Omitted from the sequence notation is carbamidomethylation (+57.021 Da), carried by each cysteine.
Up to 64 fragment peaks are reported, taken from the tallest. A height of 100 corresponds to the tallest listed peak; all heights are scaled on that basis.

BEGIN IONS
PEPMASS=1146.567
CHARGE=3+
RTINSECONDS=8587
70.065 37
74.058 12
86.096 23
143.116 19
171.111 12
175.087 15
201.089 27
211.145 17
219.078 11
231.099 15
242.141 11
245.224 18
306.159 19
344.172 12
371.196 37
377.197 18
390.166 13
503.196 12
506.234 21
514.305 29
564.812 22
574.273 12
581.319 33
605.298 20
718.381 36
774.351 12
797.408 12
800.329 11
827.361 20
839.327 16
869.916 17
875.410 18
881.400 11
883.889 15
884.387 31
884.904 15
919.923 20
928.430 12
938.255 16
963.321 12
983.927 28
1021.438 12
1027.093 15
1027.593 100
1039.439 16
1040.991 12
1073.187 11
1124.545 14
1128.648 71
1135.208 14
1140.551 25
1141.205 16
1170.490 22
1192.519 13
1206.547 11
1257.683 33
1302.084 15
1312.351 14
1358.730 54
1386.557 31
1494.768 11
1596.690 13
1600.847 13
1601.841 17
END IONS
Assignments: y2 at 306.159, y3 at 377.197, y4 at 506.234, y5 at 605.298, y6 at 718.381, y9 at 1027.593, y9++ at 514.305, y10 at 1128.648, y10++ at 564.812, y11 at 1257.683, y12 at 1358.730, y14 at 1600.847, b10 at 839.327, b12 at 1039.439, b13 at 1170.490, b15 at 1386.557, b17 at 1596.690, b6-H2O at 503.196, b12-H2O at 1021.438, a2 at 175.087, p-H2O+++ at 1140.551, LG-CO internal at 143.116, LG internal at 171.111, PL internal at 211.145, MS internal at 219.078, imm. P at 70.065, imm. T at 74.058, imm. L/I at 86.096, y14 13C at 1601.841
Proposed peptides:
#1 AMSGSSGGGFSLMSEPLGLAEITETPLVLVEAMR (fairly confident, 90%)
Explained intensity: 57%
Bonds covered: 15 of 33
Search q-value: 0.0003
Taxon: Haloferax mediterranei
Observed mass: 3436.679 Da
Residues whose order the peaks leave open: A1-F10, S11-L12, S14-E15, P16-L17, G18-A20, E21-I22, P26-V28, M33-R34

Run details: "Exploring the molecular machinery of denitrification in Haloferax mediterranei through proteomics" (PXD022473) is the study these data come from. The sample was obtained from Haloferax mediterranei ATCC 33500. Sample details: strain: R-4 (ATCC 33500); material: membrane fraction (detergent micelles); genotype: wild type; treatment: anaerobic with 50 mM nitrate (denitrifying); time: 6 days anaerobic incubation; medium: 20% salt water with 0.5% yeast extract; extract: Triton X-100 solubilised membrane proteins; method: reversed-phase peptide LC, positive ESI QTOF, Auto MS/MS. Protease: trypsin. Peptide fragmentation: CID.